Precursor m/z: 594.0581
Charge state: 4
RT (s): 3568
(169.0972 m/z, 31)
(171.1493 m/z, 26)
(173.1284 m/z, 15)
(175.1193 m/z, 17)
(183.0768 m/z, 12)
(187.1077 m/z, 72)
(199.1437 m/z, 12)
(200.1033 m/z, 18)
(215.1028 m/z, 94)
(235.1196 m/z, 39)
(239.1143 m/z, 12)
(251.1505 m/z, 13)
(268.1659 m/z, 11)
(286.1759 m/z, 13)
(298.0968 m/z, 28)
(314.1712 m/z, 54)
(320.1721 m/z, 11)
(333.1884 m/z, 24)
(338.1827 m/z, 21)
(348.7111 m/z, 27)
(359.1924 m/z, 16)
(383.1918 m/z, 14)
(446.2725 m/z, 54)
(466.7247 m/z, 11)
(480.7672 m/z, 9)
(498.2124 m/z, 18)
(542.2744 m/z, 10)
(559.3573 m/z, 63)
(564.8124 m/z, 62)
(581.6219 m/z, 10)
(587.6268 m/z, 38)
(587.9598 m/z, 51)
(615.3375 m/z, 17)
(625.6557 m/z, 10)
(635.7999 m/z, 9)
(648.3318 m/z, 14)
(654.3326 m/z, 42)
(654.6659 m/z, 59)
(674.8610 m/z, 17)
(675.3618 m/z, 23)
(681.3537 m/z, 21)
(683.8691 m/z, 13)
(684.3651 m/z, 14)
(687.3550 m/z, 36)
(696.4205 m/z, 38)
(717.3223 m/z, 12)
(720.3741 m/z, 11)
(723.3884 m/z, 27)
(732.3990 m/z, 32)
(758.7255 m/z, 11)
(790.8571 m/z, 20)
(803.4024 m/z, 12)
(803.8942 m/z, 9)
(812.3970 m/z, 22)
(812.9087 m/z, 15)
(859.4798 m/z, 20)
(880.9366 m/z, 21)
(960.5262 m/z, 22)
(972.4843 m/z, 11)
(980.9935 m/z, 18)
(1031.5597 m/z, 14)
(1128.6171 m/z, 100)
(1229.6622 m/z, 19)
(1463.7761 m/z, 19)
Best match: VDVVSIHC[+57.0215]PHTPATYHLLSAR 99%
Modifications: carbamidomethylation on C8 | Chemical formula: C105H165N31O30S | Calculated mass: 2372.2059 Da | Precursor mass error: -1.1 ppm | Share of listed intensity explained: 85% | Bonds covered: 17 of 20 | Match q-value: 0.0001 | Order not shown by the fragments: S5-I6, H7-C8, S19-A20
Fragment ions: 1128.6171 (y10) | 215.1028 (b2) | 187.1077 (a2) | 559.3573 (y5) | 564.8124 (y10++) | 654.6659 (y17+++ isotope) | 314.1712 (b3) | 446.2725 (y4) | 587.9598 (y15+++ isotope) | 654.3326 (y17+++) | 235.1196 (internal PH) | 696.4205 (y6) | 587.6268 (y15+++) | 687.3550 (y18+++) | 732.3990 (y13++) | 169.0972 (internal PA) | 298.0968 (internal HC[+57.0215]) | 348.7111 (y6++) | 723.3884 (y13-H2O++) | 171.1493 (internal VV-CO) | 333.1884 (y3) | 675.3618 (y12-H2O++ isotope) | 960.5262 (y8) | 880.9366 (y15++) | 338.1827 (internal SIH) | 859.4798 (y7) | 1463.7761 (y13) | 1229.6622 (y11) | 498.2124 (internal SIHC[+57.0215]) | 980.9935 (y17++) | 674.8610 (y12-H2O++) | 175.1193 (y1) | 615.3375 (y11++) | 1031.5597 (y9) | 684.3651 (y12++ isotope) | 683.8691 (y12++) | 286.1759 (a3) | 251.1505 (internal IH) | 803.4024 (y14-H2O++) | 239.1143 (internal HT) | 199.1437 (internal VV) | 320.1721 (internal SIH-H2O) | 758.7255 (y20+++) | 720.3741 (y19+++) | 972.4843 (y17-NH3++) | 803.8942 (y14-NH3++) | 480.7672 (y8++)

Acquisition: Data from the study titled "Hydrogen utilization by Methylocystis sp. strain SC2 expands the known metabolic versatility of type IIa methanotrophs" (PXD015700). The sample material stems from Methylocystis hydrogenophila. Cell pellets lysed by sonication in 2% sodium deoxycholate with TCEP at 95 °C, alkylated with iodoacetamide, digested with LysC and trypsin, SDC removed with TFA, C18 desalted; label-free LC-MS/MS on Q Exactive. Digestion of the proteins employed trypsin. Which instrument? Q Exactive.